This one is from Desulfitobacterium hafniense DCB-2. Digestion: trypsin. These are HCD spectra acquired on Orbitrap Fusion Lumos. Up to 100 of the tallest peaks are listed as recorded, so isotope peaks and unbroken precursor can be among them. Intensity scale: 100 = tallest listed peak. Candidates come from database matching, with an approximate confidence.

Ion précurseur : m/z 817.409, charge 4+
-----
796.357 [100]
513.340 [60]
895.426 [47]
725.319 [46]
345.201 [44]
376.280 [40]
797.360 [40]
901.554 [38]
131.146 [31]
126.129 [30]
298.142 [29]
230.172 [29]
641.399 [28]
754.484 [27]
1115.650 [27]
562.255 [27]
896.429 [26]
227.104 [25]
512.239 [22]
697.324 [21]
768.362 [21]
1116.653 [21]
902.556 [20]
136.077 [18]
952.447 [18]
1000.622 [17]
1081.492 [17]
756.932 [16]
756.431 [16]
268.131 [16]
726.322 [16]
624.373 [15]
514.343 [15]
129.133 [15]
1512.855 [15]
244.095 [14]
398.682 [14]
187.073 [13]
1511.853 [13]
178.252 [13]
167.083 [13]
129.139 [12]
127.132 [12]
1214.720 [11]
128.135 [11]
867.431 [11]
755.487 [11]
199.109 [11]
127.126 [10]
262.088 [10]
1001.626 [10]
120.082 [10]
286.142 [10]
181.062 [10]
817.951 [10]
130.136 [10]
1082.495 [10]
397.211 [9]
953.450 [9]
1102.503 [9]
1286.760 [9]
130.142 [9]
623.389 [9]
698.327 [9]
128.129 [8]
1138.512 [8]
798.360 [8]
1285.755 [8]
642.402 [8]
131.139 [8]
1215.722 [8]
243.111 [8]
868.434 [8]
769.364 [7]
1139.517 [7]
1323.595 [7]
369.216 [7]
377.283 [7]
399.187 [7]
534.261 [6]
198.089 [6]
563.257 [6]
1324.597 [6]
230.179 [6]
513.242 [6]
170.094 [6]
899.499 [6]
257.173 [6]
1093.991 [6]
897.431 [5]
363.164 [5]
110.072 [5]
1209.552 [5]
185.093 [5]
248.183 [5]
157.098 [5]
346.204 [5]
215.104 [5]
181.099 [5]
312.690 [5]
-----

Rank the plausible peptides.
(tmt)-N(deam)GC(cam)YAVGEGANM(ox)PSTPEAVDVFLQHK(tmt)
Assignment confidence: 95%

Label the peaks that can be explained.
110.07: immonium H, 120.08: immonium F, 126.13: tag reporter, 127.13: tag reporter, 127.13: tag reporter, 128.13: tag reporter, 128.14: tag reporter, 129.13: tag reporter, 129.14: tag reporter, 130.14: tag reporter, 130.14: tag reporter, 131.14: tag reporter, 131.15: tag reporter, 136.08: immonium Y, 157.10: int VG, 167.08: int PS-H2O, 181.10: int TP-H2O, 185.09: int PS, 187.07: int GE, 199.11: int TP, 215.10: int VD, 227.10: int PE, 230.17: cleaved tag, 243.11: int GAN, 244.10: int GEG, 257.17: y2 2+, 262.09: int NM(ox), 268.13: int VGE-H2O, 286.14: int VGE, 298.14: int PEA, 312.69: y3-NH3 2+, 345.20: b1, 346.20: b1 isotope, 376.28: y1, 377.28: y1 isotope, 397.21: int PEAV, 512.24: int PSTPE, 513.24: int PSTPE isotope, 513.34: y2, 514.34: y2 isotope, 534.26: a3, 562.26: b3, 563.26: b3 isotope, 623.39: y3-H2O, 624.37: y3-NH3, 641.40: y3, 642.40: y3 isotope, 697.32: a4, 698.33: a4 isotope, 725.32: b4, 726.32: b4 isotope, 754.48: y4, 755.49: y4 isotope, 756.43: y11 2+, 756.93: y11 2+ isotope, 768.36: a5, 769.36: a5 isotope, 796.36: b5, 797.36: b5 isotope, 798.36: b5 2nd isotope, 867.43: a6, 868.43: a6 isotope, 895.43: b6, 896.43: b6 isotope, 897.43: b6 2nd isotope, 901.55: y5, 902.56: y5 isotope, 952.45: b7, 953.45: b7 isotope, 1000.62: y6, 1001.63: y6 isotope, 1081.49: b8, 1082.50: b8 isotope, 1115.65: y7, 1116.65: y7 isotope, 1138.51: b9, 1139.52: b9 isotope, 1209.55: b10, 1214.72: y8, 1215.72: y8 isotope, 1285.76: y9, 1286.76: y9 isotope, 1323.60: b11, 1324.60: b11 isotope, 1511.85: y11, 1512.86: y11 isotope

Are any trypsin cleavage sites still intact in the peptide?
No.